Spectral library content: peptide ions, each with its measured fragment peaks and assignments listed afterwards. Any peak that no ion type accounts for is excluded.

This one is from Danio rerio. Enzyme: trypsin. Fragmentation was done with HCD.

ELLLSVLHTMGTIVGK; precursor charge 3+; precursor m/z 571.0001
187.109	150	y2-NH3
204.135	614	y2
215.140	999	a2
243.135	231	b2
437.253	156	internal SVLH
472.258	141	y9++
528.795	249	y10++
621.849	290	y12++
678.391	226	y13++
678.894	266	y13++ isotope
705.397	244	y7
806.454	174	y8
943.504	285	y9
1056.592	180	y10
Confidence in the match: 0.99

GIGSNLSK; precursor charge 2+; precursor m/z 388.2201
84.081	217	immonium K-NH3
86.097	418	immonium L/I
87.056	110	immonium N
101.107	13	immonium K
129.103	214	y1-H2O
130.087	72	y1-NH3
143.118	999	a2
147.113	81	y1
171.113	100	b2
201.124	17	internal LS
216.135	21	y2-H2O
228.135	20	b3
234.146	114	y2
241.094	10	internal GSN-H2O
259.105	99	internal GSN
347.230	23	y3
372.188	43	internal IGSN
461.274	20	y4
548.303	37	y5
587.316	50	y6-H2O
588.302	12	y6-NH3
605.327	466	y6
Confidence in the match: 0.99

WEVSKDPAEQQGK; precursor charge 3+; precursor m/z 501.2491
159.092	954	immonium W
169.098	48	internal PA
185.093	45	internal DP-CO
186.124	51	y2-H2O
187.108	36	y2-NH3
198.125	62	internal SK-H2O
201.124	215	internal EV-CO
204.135	191	y2
211.108	27	internal EV-H2O
213.088	34	internal DP
216.135	284	internal SK
229.119	59	internal EV
240.099	43	internal EQ-H2O
244.131	50	internal KD
257.125	35	internal QQ
258.110	34	internal EQ
288.136	123	a2
298.140	74	internal PAE
313.152	58	internal SKD-H2O
314.183	60	y3-H2O
315.168	141	y3-NH3
316.130	154	b2
331.162	167	internal SKD
332.194	114	y3
364.667	80	b6-NH3++
379.197	247	y7++
412.220	49	internal KDPA
426.200	77	internal PAEQ
430.231	122	internal VSKD
442.242	75	y4-H2O
443.226	145	y4-NH3
460.252	98	y4
495.574	78	prec-NH3+++
544.274	175	y10++
554.258	84	internal PAEQQ
571.285	83	y5-H2O
589.296	239	y5
593.808	82	y11++
643.310	27	y6-NH3
649.325	143	y12-H2O++
658.330	99	y12++
660.333	220	y6
728.326	145	b6-NH3
739.379	40	y7-H2O
740.361	81	y7-NH3
757.386	999	y7
855.384	47	y8-NH3
872.414	361	y8
1000.505	60	y9
1087.541	121	y10
Confidence in the match: 0.99